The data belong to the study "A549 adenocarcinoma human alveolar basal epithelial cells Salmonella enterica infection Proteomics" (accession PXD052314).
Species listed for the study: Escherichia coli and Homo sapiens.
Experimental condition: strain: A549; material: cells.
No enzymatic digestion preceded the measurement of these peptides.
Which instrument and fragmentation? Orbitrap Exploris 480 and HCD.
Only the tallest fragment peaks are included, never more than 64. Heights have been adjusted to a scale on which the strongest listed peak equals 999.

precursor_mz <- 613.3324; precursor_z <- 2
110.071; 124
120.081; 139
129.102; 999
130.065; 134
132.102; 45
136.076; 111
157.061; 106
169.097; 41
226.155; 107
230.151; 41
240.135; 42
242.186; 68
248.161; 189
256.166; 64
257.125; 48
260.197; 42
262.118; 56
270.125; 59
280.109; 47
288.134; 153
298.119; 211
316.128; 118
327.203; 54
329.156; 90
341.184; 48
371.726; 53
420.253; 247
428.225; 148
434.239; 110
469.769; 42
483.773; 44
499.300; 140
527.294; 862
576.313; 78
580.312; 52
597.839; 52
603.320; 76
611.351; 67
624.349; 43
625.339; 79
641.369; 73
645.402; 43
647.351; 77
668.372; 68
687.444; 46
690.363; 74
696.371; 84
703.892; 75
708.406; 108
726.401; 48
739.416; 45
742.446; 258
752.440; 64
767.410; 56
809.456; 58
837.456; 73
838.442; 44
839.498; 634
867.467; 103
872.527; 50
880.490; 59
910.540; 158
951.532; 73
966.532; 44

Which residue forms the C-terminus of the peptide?
Leucine or isoleucine, symbol L/I.

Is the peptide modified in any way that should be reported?
No modifications to list.

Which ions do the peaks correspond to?
132.10 (y1 +L), 260.20 (y2 +K), 742.45 (y7), 371.73 (y7^2+), 839.50 (y8 +P), 420.25 (y8^2+), 910.54 (y9 +A), 316.13 (b2 +EW), 242.19 (y2-H2O), 298.12 (b2-H2O), 288.13 (a2), 580.31 (internal PPGVTQ), 611.35 (internal PGVTQK)

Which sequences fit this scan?
EWAPPGVTQKL
Certainty: 0.99

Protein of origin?
LIM and cysteine-rich domains protein 1 (LMCD1, Q9NZU5, Homo sapiens), residues 119 to 129.